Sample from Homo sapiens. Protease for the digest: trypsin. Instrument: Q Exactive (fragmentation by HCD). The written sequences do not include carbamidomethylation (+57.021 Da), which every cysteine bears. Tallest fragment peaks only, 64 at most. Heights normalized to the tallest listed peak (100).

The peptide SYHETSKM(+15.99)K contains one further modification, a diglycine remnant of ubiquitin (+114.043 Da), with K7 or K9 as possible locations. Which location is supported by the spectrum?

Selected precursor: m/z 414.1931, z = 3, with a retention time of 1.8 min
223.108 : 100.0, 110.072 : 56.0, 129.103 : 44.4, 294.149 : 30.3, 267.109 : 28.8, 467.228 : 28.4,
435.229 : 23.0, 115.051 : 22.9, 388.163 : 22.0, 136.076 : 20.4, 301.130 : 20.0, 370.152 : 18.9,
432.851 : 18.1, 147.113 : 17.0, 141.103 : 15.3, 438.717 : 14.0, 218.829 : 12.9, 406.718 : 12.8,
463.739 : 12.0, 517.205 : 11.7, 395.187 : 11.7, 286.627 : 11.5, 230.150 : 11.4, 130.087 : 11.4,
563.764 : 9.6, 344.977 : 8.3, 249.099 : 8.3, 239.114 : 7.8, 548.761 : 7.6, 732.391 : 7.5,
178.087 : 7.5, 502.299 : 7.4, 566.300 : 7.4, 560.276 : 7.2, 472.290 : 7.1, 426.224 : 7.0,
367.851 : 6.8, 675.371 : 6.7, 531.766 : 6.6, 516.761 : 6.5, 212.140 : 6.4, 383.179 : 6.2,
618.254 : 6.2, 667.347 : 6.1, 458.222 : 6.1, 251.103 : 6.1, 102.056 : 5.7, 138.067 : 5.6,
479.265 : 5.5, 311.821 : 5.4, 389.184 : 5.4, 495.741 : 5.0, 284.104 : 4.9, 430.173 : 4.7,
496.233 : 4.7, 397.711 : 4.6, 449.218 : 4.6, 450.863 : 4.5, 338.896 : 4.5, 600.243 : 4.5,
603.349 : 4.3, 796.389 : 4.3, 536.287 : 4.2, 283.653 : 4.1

The site turns out to be K7: SYHETSK(+114.04)M(+15.99)K. Compatible with y1 at 147.113 and y2 at 294.149: K7. Not compatible: K9.

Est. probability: 99%
What each peak is:
102.056 imm E
110.072 imm H
129.103 y1-H2O
130.087 y1-NH3
136.076 imm Y
147.113 y1
223.108 a2
230.150 y2-CH4SO
251.103 b2
294.149 y2
370.152 b3-H2O
388.163 b3
430.173 int YHE
463.739 y7-CH4SO++
472.290 y3-CH4SO
495.741 y7++
517.205 b4
536.287 y3
600.243 b5-H2O
618.254 b5